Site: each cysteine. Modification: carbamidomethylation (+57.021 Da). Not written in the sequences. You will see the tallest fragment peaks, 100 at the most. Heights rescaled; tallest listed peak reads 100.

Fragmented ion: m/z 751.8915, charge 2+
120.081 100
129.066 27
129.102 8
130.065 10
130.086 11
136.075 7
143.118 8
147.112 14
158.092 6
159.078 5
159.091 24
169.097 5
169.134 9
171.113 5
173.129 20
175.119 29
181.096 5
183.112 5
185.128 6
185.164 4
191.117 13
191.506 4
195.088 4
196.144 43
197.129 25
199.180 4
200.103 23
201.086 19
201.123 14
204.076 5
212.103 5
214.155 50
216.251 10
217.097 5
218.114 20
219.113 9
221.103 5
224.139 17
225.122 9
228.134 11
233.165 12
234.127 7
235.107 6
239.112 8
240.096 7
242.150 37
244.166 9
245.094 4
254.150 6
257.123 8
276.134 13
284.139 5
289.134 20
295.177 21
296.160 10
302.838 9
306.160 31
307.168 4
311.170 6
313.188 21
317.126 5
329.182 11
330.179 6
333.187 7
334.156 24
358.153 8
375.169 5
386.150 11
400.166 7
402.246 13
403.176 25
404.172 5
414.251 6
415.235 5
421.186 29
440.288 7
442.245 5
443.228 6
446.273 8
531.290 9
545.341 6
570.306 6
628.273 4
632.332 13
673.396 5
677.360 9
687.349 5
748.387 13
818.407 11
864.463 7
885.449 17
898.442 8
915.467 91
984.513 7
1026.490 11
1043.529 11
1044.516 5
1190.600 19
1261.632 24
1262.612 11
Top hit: QIAFQPWTENIR
ID confidence: near certain, 99%
Modified residues: none
Formula: C69H103N19O19
Calculated mass: 1501.7678 Da
Cleavages seen: 9 of 11
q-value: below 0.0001
Protein: Deoxyribodipyrimidine photo-lyase (phrB, B4F185)
Neutral mass: 1501.768 Da
Stretches of unproven order: Q1-I2, N10-I11
Explained peaks: Imm-F 120.081, y(7) 915.467, a(2) 214.155, b(2) 242.150, y(1) 175.119, Imm-W 159.091, y(10) 1261.632, b(3)-18 295.177, b(3) 313.188, y(9) 1190.600, b(2)-18 224.139, y(5) 632.332, int. FQ 276.134, int. AF-28 191.117, y(3) 402.246, y(8) 1043.529, y(6) 818.407, int. NI 228.134, y(8)-17 1026.490, b(3)-17 296.160, b(2)-17 225.122, int. AF 219.113, y(4) 531.290, y(7)-17 898.442, b(5)-18 570.306, y(1)-17 158.092, int. IA 185.128, b(4)-17 443.228, b(4)-18 442.245, int. PW 284.139, int. PWTEN 628.273

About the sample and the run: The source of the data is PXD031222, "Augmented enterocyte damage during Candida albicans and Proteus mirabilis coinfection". Species listed for the study: Candida albicans and Proteus mirabilis HI4320. Recorded for this sample: strain: HI4320; medium: KBM cell culture medium; treatment: none (unconditioned medium); time: 5 h. Digest: trypsin. Data acquired on Q Exactive HF.